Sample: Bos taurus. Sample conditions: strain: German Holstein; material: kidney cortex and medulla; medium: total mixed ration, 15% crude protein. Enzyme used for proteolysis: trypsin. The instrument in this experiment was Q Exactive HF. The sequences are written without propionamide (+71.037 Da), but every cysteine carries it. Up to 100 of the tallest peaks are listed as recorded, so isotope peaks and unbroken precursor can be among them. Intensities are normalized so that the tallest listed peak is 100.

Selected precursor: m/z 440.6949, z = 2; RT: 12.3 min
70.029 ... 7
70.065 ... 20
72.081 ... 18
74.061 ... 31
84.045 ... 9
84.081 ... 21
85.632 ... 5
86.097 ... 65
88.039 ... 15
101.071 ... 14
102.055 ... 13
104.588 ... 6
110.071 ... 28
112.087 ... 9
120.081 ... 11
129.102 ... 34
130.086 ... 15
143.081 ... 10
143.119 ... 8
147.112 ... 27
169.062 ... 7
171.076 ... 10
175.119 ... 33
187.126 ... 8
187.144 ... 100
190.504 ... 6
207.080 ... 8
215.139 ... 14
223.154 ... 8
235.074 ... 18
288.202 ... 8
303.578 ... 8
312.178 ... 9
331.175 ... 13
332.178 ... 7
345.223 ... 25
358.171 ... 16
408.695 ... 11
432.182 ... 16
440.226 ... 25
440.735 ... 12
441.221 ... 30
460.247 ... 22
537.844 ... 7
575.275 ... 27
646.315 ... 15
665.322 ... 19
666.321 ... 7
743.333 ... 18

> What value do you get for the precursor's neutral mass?
In daltons, 879.375, from (m/z − 1.00728) × 2.

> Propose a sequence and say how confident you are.
M(ox)SADDGIR
Estimated confidence: 0.99

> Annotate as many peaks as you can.
86.10 immonium L/I | 88.04 immonium D | 112.09 immonium R-NH3 | 171.08 b2-CH4SO | 175.12 y1 | 207.08 a2 | 235.07 b2 | 288.20 y2 | 345.22 y3 | 358.17 y7-H2O++ | 408.70 precursor-CH4SO++ | 432.18 precursor-NH3++ | 460.25 y4 | 575.28 y5 | 646.32 y6